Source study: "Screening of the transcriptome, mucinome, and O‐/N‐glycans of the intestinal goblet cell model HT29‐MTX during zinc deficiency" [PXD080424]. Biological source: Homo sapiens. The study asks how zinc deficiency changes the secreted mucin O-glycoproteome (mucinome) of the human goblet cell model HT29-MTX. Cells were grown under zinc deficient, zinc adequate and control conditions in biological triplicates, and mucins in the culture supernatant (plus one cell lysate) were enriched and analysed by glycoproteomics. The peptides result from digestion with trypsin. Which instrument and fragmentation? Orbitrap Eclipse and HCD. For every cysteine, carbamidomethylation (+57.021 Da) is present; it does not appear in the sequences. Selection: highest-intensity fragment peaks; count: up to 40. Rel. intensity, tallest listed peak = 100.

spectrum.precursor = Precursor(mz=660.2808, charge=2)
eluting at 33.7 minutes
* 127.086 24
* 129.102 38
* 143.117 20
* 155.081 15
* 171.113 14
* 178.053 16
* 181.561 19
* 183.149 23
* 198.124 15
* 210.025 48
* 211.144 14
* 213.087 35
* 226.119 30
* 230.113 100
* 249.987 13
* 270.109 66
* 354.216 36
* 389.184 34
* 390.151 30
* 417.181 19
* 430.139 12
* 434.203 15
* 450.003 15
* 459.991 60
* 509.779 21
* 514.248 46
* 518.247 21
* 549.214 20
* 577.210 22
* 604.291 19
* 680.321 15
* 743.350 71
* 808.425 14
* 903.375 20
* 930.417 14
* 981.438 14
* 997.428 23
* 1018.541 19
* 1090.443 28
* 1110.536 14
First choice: GPDFCPQKCPN
Confidence: near certain, 99%
PTMs: only the fixed ones; Formula: C55H82N16O18S2; Monoisotopic mass: 1318.5434 Da; Intensity explained: 59%; Bonds covered: 7 of 10; From protein: Mucin-5AC (MUC5AC, P98088); Species: Homo sapiens; Observed mass: 1318.547 Da; Residues the ladder does not order: G1-P2, P6-Q7, P10-N11
Fragment ions:
a2	127.086
b2	155.081
int PQ-CO	198.124
y2-NH3	213.087
int PQ	226.119
y2	230.113
b3	270.109
int PQK	354.216
a4	389.184
y3	390.151
b4	417.181
int CPQK	514.248
y4	518.247
a5	549.214
b5	577.210
y6	743.350
y7	903.375
b8	930.417
b9	1090.443